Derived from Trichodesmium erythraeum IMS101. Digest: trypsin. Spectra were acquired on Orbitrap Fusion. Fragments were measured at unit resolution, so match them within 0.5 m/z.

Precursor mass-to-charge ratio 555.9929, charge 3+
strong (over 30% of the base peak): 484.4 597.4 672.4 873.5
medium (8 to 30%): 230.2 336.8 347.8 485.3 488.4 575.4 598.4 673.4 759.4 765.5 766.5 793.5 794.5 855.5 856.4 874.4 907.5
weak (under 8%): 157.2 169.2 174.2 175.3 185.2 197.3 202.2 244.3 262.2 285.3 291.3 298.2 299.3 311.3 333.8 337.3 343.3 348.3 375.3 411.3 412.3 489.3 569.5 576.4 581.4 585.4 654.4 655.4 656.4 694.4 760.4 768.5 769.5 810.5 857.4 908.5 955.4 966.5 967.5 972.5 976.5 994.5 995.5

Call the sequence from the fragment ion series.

The uncharged mass of the precursor at m/z 555.9929 (3+) is 1664.957 Da.

Reading the y ions from the C-terminus, with water plus a proton (19.018) as the start:
y1 175.3: +156.3 = R
y2 262.2: +86.9 = S
y3 375.3: +113.1 = L/I
y4 488.4: +113.1 = L/I
y5 575.4: +87.0 = S
y6 672.4: +97.0 = P
y7 759.4: +87.0 = S
y8 873.5: +114.1 = N
y9 972.5: +99.0 = V
From the last y ion to the whole peptide (MH+): 693.5 = a stretch that the mass alone does not identify

The b series goes from the N-terminus, and its starting value is a proton (1.007):
b? 484.4: +483.4 = a stretch that the mass alone does not identify
b? 597.4: +113.0 = L/I
b? 694.4: +97.0 = P
b? 793.5: +99.1 = V
b? 907.5: +114.0 = N
b? 994.5: +87.0 = S

Combined: (483.4 Da)LPVNSPSLLSR. These steps give only the mass of each gap. Leu and Ile weigh the same, so both are written L.

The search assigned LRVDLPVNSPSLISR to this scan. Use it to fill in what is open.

Gap 483.4 -> LRVD (483.281)
The whole peptide comes to 1664.957 Da, against 1664.957 measured.

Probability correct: 99%
Fragment matches: 175.3 y1, 262.2 y2, 375.3 y3, 488.4 y4, 575.4 y5, 672.4 y6, 336.8 y6++, 759.4 y7, 873.5 y8, 972.5 y9, 484.4 b4, 597.4 b5, 694.4 b6, 347.8 b6++, 793.5 b7, 907.5 b8, 994.5 b9, 244.3 y2-H2O, 654.4 y6-H2O, 655.4 y6-NH3, 569.5 a5, 485.3 b4 isotope, 489.3 y4 isotope, 576.4 y5 isotope, 598.4 b5 isotope, 656.4 y6-NH3 isotope, 673.4 y6 isotope, 760.4 y7 isotope, 794.5 b7 isotope, 874.4 y8 isotope, 908.5 b8 isotope, 995.5 b9 isotope